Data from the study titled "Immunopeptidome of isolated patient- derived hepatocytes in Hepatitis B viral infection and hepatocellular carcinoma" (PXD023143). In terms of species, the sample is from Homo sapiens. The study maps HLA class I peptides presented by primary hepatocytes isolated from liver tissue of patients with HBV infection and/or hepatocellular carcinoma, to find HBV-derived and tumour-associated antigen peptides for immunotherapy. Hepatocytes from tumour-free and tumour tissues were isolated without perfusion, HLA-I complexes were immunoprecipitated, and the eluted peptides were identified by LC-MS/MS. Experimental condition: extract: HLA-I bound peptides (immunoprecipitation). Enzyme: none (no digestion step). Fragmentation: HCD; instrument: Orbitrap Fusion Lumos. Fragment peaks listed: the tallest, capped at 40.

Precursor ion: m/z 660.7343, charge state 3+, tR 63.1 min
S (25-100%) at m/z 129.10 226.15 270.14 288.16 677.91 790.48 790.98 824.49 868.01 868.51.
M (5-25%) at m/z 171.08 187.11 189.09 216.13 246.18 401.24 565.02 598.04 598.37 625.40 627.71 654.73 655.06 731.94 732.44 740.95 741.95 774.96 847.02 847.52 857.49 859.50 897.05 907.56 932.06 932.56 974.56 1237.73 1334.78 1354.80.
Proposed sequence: TSVLPKPALVASRVEVSKV
Match confidence: high, 99%
Bonds covered: 11 of 18 | Organism: Homo sapiens | Measured neutral mass: 1979.181 Da
Annotation:
mz,ion
171.08,b2-H2O
187.11,SV internal
189.09,b2
216.13,SK internal
226.15,PK internal
246.18,y2
270.14,b3-H2O
288.16,b3
401.24,b4
565.02,y16 3+
598.04,y17 3+
598.37,y17 3+ isotope
654.73,p-H2O 3+
655.06,p-NH3 3+
677.91,y13 2+
741.95,y14 2+
774.96,b15 2+
790.48,y15 2+
790.98,y15 2+ isotope
824.49,b16 2+
847.02,y16 2+
847.52,y16 2+ isotope
859.50,b17-NH3 2+
868.01,b17 2+
868.51,b17 2+ isotope
907.56,b9
932.06,b18 2+
932.56,b18 2+ isotope
974.56,y9
1354.80,y13